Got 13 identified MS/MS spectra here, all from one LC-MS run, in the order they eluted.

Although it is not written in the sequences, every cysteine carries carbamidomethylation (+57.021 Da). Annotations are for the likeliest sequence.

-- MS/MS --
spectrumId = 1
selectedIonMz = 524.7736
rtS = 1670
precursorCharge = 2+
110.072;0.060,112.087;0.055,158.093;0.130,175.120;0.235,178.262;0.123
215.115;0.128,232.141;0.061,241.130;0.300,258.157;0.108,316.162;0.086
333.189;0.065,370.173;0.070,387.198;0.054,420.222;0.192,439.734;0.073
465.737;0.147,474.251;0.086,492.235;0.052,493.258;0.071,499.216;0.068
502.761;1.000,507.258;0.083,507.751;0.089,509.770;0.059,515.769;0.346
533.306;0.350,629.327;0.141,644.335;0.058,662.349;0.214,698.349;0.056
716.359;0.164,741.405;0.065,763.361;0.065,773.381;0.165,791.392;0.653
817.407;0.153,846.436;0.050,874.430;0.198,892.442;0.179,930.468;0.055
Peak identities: 175.12 y(1); 232.14 y(2); 333.19 y(3); 420.22 y(4); 533.31 y(5); 662.35 y(6); 791.39 y(7); 474.25 y(8)^2; 258.16 b(2); 387.20 b(3); 629.33 b(5); 716.36 b(6); 817.41 b(7); 874.43 b(8); 158.09 y(1)-NH3; 215.12 y(2)-NH3; 316.16 y(3)-NH3; 644.34 y(6)-H2O; 773.38 y(7)-H2O; 930.47 y(8)-NH3; 465.74 y(8)-NH3^2; 241.13 b(2)-NH3; 370.17 b(3)-NH3; 499.22 b(4)-NH3; 698.35 b(6)-H2O; 846.44 a(8); 515.77 prec-H2O^2; 112.09 immonium R-NH3
Proposed sequence: TREELSTGR (secure)

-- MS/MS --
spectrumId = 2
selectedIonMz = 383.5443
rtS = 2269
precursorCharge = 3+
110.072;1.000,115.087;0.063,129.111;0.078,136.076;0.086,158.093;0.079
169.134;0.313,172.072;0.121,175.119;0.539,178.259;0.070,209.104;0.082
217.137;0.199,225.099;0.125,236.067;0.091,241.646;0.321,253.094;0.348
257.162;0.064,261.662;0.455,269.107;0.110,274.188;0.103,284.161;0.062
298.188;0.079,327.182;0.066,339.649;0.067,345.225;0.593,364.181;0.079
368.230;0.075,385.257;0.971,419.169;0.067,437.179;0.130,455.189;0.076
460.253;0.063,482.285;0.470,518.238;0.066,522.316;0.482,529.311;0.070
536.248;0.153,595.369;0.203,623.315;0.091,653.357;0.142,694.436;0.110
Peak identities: 175.12 y(1); 274.19 y(2); 345.23 y(3); 482.29 y(4); 241.65 y(4)^2; 595.37 y(5); 298.19 y(5)^2; 694.44 y(6); 253.09 b(2); 455.19 b(4); 158.09 y(1)-NH3; 257.16 y(2)-NH3; 437.18 b(4)-H2O; 536.25 b(5)-H2O; 225.10 a(2); 209.10 int(HA); 110.07 immonium H
Proposed sequence: DHTTVLHAVR (secure)

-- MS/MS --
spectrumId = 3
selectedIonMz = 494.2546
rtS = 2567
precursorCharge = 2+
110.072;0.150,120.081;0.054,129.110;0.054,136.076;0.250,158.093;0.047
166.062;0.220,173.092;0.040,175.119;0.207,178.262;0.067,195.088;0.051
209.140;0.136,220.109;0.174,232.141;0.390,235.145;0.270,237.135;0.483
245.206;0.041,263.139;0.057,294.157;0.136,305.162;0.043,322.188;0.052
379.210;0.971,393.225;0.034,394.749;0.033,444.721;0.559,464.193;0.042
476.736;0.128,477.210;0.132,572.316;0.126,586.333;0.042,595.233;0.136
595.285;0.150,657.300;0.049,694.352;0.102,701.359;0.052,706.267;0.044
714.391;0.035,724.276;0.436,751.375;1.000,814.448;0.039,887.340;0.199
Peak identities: 175.12 y(1); 232.14 y(2); 595.29 y(5); 694.35 y(6); 751.38 y(7); 444.72 y(8)^2; 237.14 b(2); 294.16 b(3); 393.23 b(4); 158.09 y(1)-NH3; 477.21 y(4)-NH3; 209.14 a(2); 195.09 int(HG); 110.07 immonium H; 120.08 immonium F
Proposed sequence: VHGVTFDGR (secure)
Further peaks fit a co-eluting peptide: VYEMCER, 2+, precursor 493.71. Ions: 263.14 b(2); 464.19 y(3); 595.23 y(4); 724.28 y(5); 887.34 y(6)

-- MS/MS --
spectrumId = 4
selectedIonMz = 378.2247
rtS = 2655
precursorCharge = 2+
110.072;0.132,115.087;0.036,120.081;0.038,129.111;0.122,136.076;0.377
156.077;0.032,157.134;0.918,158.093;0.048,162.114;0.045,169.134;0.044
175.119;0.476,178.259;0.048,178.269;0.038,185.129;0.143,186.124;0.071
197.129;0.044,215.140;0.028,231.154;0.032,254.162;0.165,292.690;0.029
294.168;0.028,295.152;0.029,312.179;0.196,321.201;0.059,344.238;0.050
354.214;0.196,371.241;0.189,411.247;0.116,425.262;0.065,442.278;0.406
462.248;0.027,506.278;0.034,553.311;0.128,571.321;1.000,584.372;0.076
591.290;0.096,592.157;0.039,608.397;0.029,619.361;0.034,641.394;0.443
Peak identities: 175.12 y(1); 371.24 y(3); 442.28 y(4); 571.32 y(5); 185.13 b(2); 158.09 y(1)-NH3; 354.21 y(3)-NH3; 553.31 y(5)-H2O; 157.13 a(2); 169.13 int(PV-CO); 197.13 int(PV)
Proposed sequence: AIEAPVR (probable)

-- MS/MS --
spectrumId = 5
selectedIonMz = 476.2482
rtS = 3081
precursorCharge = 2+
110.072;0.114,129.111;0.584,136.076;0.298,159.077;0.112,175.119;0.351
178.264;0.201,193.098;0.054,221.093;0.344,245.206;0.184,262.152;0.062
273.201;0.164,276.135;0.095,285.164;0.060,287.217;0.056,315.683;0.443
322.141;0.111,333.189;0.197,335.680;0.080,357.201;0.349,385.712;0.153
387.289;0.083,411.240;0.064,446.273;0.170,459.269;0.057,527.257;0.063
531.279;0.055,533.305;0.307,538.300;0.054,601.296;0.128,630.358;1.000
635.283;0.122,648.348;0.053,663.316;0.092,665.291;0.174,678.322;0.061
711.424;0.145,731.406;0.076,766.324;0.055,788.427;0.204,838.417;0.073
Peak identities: 175.12 y(1); 262.15 y(2); 333.19 y(3); 446.27 y(4); 533.31 y(5); 630.36 y(6); 315.68 y(6)^2; 731.41 y(7); 788.43 y(8); 221.09 b(2); 322.14 b(3); 357.20 y(7)-H2O^2; 385.71 y(8)-H2O^2; 601.30 b(6)-H2O; 193.10 a(2); 159.08 int(GT); 136.08 immonium Y
Proposed sequence: YGTPSIASR (secure)

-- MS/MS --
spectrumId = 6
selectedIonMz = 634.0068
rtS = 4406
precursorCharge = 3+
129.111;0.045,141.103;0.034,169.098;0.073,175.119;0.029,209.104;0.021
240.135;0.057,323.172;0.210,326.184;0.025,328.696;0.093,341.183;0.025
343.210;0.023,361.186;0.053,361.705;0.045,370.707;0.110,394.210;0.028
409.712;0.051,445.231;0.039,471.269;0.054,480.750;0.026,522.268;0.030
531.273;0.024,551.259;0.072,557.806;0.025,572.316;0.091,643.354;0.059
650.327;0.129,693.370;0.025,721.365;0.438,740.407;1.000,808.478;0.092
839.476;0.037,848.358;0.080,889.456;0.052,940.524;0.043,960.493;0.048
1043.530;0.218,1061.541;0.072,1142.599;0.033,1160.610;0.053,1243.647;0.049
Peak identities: 175.12 y(1); 343.21 y(3); 471.27 y(5); 572.32 y(6); 643.35 y(7); 740.41 y(8); 370.71 y(8)^2; 839.48 y(9); 940.52 y(10); 209.10 b(2); 551.26 b(6); 650.33 b(7); 721.37 b(8); 361.19 b(8)^2; 409.71 b(9)^2; 889.46 b(10); 445.23 b(10)^2; 960.49 b(11); 480.75 b(11)^2; 1061.54 b(12); 531.27 b(12)^2; 1160.61 b(13); 326.18 y(3)-NH3; 361.71 y(8)-H2O^2; 1043.53 b(12)-H2O; 522.27 b(12)-H2O^2; 1142.60 b(13)-H2O; 693.37 a(8); 141.10 int(AP-CO); 169.10 int(AP); 240.14 int(APA); 341.18 int(PAAT)
Proposed sequence: HAGEGVVAPAATVPATGAPAR (secure)

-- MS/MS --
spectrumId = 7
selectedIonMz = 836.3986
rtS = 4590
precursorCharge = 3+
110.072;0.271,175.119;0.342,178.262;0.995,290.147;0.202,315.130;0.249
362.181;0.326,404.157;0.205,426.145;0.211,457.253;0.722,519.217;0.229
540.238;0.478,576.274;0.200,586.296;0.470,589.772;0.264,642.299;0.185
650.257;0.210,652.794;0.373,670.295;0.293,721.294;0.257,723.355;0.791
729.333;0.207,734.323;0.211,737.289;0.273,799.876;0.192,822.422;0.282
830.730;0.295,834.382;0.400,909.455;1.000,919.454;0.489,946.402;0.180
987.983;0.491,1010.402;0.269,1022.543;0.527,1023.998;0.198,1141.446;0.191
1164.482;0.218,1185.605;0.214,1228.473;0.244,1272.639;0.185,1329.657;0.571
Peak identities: 175.12 y(1); 457.25 y(4); 586.30 y(5); 723.36 y(6); 362.18 y(6)^2; 822.42 y(7); 909.46 y(8); 1022.54 y(9); 1185.61 y(10); 1272.64 y(11); 1329.66 y(12); 919.45 y(18)^2; 987.98 y(19)^2; 315.13 b(4); 670.30 b(7); 540.24 b(12)^2; 589.77 b(13)^2; 799.88 b(17)^2; 652.79 b(15)-H2O^2; 734.32 b(16)-H2O^2; 834.38 b(18)-H2O^2; 642.30 a(7); 830.73 prec-NH3^3; 110.07 immonium H
Proposed sequence: AGADFAHGTGHGVGSYLSVHEGPQR (secure)

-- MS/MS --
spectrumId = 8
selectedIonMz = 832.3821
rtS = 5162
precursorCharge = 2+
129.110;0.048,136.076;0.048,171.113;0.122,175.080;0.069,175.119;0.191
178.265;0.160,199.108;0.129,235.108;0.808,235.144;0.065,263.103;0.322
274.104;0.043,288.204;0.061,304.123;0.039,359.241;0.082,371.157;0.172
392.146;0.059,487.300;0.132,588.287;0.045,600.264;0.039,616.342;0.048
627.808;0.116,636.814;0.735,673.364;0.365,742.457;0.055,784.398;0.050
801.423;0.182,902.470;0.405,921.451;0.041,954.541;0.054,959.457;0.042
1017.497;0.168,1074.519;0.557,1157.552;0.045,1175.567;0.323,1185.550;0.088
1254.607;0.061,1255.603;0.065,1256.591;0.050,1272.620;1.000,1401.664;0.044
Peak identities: 175.12 y(1); 288.20 y(2); 359.24 y(3); 487.30 y(4); 616.34 y(5); 673.36 y(6); 801.42 y(7); 902.47 y(8); 1017.50 y(9); 1074.52 y(10); 1175.57 y(11); 588.29 y(11)^2; 1272.62 y(12); 636.81 y(12)^2; 1401.66 y(13); 263.10 b(2); 392.15 b(3); 784.40 y(7)-NH3; 1157.55 y(11)-H2O; 1254.61 y(12)-H2O; 1255.60 y(12)-NH3; 627.81 y(12)-H2O^2; 235.11 a(2); 171.11 int(PT-CO); 199.11 int(PT); 274.10 int(TGD); 371.16 int(PTGD); 600.26 int(PTGDTQ)
Proposed sequence: DFEPTGDTQGEQAIR (secure)

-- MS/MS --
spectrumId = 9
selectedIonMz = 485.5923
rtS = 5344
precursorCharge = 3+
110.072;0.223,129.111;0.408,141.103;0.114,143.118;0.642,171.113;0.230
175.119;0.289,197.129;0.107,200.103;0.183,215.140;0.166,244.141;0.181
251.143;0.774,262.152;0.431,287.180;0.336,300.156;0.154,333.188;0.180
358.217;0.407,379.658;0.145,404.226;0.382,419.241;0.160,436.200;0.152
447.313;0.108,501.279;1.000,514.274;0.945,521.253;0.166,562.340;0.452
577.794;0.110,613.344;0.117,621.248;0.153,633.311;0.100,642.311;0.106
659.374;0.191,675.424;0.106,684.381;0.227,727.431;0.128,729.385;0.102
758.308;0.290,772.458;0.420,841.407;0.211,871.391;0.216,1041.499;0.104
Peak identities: 175.12 y(1); 262.15 y(2); 333.19 y(3); 404.23 y(4); 501.28 y(5); 251.14 y(5)^2; 729.39 y(7); 841.41 b(9); 244.14 y(2)-H2O
Proposed sequence: AGIGVDNVDIPAASR (secure)

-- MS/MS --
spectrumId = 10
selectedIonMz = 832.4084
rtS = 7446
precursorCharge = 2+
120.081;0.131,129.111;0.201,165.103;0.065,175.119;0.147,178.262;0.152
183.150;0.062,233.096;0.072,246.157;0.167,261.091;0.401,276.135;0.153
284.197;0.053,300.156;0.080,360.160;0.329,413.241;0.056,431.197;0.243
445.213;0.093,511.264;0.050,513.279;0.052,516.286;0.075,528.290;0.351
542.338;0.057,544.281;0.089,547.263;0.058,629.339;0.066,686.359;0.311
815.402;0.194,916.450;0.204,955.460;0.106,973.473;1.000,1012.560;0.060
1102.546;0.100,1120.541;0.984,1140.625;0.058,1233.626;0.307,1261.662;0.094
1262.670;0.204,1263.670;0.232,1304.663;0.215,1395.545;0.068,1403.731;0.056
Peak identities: 175.12 y(1); 246.16 y(2); 528.29 y(5); 629.34 y(6); 686.36 y(7); 815.40 y(8); 916.45 y(9); 973.47 y(10); 1120.54 y(11); 1233.63 y(12); 1304.66 y(13); 1403.73 y(14); 261.09 b(2); 360.16 b(3); 431.20 b(4); 544.28 b(5); 511.26 y(5)-NH3; 955.46 y(10)-H2O; 233.10 a(2); 516.29 a(5); 284.20 int(VAL); 300.16 int(EVA); 413.24 int(EVAL); 120.08 immonium F
Proposed sequence: MEVALFGTEGTPGQAR (secure)

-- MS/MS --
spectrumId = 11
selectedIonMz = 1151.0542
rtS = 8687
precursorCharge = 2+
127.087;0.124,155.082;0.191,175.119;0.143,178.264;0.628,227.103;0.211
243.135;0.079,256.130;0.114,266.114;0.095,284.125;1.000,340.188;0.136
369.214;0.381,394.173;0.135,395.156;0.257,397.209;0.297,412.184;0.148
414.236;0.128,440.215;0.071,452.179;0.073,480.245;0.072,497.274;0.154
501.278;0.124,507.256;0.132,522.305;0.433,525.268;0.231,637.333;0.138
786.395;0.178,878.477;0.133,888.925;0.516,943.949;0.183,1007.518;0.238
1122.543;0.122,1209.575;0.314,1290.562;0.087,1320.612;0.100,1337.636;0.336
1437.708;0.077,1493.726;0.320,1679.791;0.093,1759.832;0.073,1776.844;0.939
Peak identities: 175.12 y(1); 522.31 y(4); 637.33 y(5); 878.48 y(7); 1007.52 y(8); 1122.54 y(9); 1209.58 y(10); 1337.64 y(11); 1493.73 y(13); 1679.79 y(15); 1776.84 y(16); 888.93 y(16)^2; 155.08 b(2); 284.13 b(3); 397.21 b(4); 525.27 b(5); 1320.61 y(11)-NH3; 1759.83 y(16)-NH3; 943.95 y(17)-H2O^2; 266.11 b(3)-H2O; 507.26 b(5)-H2O; 127.09 a(2); 256.13 a(3); 369.21 a(4); 497.27 a(5); 227.10 int(PE); 243.14 int(EI); 340.19 int(PEI); 412.18 int(QPGE); 440.22 int(PGEGV)
Proposed sequence: GPEIQPGEGVQSDEQIDSFLR (secure)

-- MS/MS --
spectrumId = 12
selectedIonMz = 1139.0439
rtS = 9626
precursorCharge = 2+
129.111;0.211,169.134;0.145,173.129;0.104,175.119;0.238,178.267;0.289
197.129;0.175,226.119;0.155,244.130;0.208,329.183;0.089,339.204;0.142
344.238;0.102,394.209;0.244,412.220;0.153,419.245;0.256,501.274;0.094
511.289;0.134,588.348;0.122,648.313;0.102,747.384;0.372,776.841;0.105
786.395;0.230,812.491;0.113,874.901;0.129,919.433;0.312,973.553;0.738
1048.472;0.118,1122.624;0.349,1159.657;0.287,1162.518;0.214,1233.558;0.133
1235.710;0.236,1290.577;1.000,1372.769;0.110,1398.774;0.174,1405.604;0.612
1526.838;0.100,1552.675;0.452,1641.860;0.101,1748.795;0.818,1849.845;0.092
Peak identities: 175.12 y(1); 419.25 y(3); 648.31 y(5); 747.38 y(6); 919.43 y(8); 1048.47 y(9); 1162.52 y(10); 1233.56 y(11); 1290.58 y(12); 1405.60 y(13); 1552.68 y(14); 776.84 y(14)^2; 1748.80 y(16); 874.90 y(16)^2; 1849.85 y(17); 244.13 b(3); 226.12 b(3)-H2O; 339.20 b(4)-H2O; 511.29 b(6)-H2O; 169.13 int(PV-CO); 197.13 int(PV)
Proposed sequence: GVSIATPVFDGANEGDVNDMLR (secure)

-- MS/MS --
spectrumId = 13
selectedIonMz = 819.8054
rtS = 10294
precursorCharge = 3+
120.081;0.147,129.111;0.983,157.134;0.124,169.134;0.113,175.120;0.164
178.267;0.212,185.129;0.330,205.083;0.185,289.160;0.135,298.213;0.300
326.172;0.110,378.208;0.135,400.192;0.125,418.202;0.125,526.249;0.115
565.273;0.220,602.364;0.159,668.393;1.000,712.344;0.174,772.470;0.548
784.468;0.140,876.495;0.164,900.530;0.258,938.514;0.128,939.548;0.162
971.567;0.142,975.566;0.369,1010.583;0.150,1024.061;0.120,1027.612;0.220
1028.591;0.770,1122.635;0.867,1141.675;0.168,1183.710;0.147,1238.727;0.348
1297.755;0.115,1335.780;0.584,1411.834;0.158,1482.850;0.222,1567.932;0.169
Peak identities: 175.12 y(1); 602.36 y(5); 772.47 y(7); 900.53 y(8); 971.57 y(9); 1028.59 y(10); 1141.68 y(11); 1238.73 y(12); 1335.78 y(13); 1482.85 y(14); 1024.06 y(20)^2; 185.13 b(2); 298.21 b(3); 876.50 b(9); 975.57 b(10); 1122.64 b(11); 1010.58 y(10)-H2O; 157.13 a(2); 120.08 immonium F
Proposed sequence: IALIGEAAHVFPPIGAQGLNLSLR (secure)

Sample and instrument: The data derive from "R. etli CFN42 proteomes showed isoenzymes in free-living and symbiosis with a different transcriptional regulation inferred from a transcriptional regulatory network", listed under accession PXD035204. Sample from Rhizobium etli CFN 42. Conditions of this sample: strain: CFN42; material: free-living cells; setting: free-living culture; time: 6 h growth; medium: minimal medium with ammonium chloride and succinate. The digesting enzyme was trypsin. How were the spectra acquired? On LTQ, using HCD.